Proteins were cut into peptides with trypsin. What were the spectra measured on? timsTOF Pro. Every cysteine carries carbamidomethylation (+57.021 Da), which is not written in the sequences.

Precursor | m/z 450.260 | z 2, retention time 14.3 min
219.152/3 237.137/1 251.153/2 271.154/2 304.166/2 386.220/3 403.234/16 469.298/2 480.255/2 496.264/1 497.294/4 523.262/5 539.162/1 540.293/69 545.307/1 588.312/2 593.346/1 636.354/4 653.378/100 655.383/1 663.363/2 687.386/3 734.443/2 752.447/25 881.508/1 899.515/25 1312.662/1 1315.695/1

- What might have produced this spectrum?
  - FVIHVER, secure, 99%

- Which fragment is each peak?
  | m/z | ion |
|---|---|
| 304.166 | y2 |
| 403.234 | y3 |
| 540.293 | y4 |
| 653.378 | y5 |
| 752.447 | y6 |
| 497.294 | b4 |
| 523.262 | y4-NH3 |
| 636.354 | y5-NH3 |
| 734.443 | y6-H2O |
| 219.152 | a2 |
| 469.298 | a4 |
| 899.515 | parent |
| 237.137 | internal HV |
| 251.153 | internal IH |

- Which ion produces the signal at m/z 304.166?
  What appears at m/z 304.166 is y2, namely the last 2 residues (ER), charge 1+.

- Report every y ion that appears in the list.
  y2, y3, y4, y5 and y6.

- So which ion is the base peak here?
  At m/z 653.378 the ion is y5, which denotes the last 5 residues (IHVER), charge 1+.